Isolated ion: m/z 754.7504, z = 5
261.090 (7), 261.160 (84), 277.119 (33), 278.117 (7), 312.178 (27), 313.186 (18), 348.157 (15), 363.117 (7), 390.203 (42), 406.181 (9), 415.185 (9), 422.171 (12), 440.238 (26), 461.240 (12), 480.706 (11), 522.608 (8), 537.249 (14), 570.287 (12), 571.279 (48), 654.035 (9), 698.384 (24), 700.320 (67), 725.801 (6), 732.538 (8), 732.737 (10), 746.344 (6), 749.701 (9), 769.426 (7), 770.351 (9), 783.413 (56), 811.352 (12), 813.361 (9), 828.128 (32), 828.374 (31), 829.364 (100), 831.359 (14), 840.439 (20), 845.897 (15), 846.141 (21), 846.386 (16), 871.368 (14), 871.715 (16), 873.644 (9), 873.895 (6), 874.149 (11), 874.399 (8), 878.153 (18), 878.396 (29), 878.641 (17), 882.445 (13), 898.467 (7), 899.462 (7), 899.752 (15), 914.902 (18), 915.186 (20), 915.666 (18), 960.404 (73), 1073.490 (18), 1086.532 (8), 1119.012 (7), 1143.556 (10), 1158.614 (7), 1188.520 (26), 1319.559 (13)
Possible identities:
#1 IFEAPSKQEKPVENESKFC[Carbamidomethyl]AMMDLMEEMQHR: good
Chemical formula: C160H253N43O52S5; Theoretical neutral mass: 3768.7078 Da; Cleavages seen: 14 of 30; Source protein: Protein P18, mitochondrial (Q25423); Protein's organism: Leishmania tarentolae; Observed mass: 3768.716 Da
Marked peaks: 261.090 [int. ME], 261.160 [b2], 277.119 [int. FE], 312.178 [y2], 313.186 [int. PSK], 348.157 [int. FEA], 363.117 [int. C[Carbamidomethyl]AM], 390.203 [b3], 406.181 [y6-H2O 2+], 415.185 [y6 2+], 440.238 [y3], 461.240 [b4], 480.706 [y7 2+], 537.249 [y8 2+], 570.287 [int. PSKQE], 571.279 [y4], 698.384 [int. PSKQEK], 700.320 [y5], 725.801 [y11 2+], 811.352 [y6-H2O], 829.364 [y6], 871.368 [y21 3+], 899.752 [b23 3+], 960.404 [y7], 1073.490 [y8], 1158.614 [b10], 1188.520 [y9], 1319.559 [y10]

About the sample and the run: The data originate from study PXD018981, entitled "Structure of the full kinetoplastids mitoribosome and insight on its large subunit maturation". The study covers Leishmania tarentolae and Trypanosoma cruzi cruzi. Protease used: trypsin. The instrument in this experiment was Q Exactive; ions were fragmented by HCD.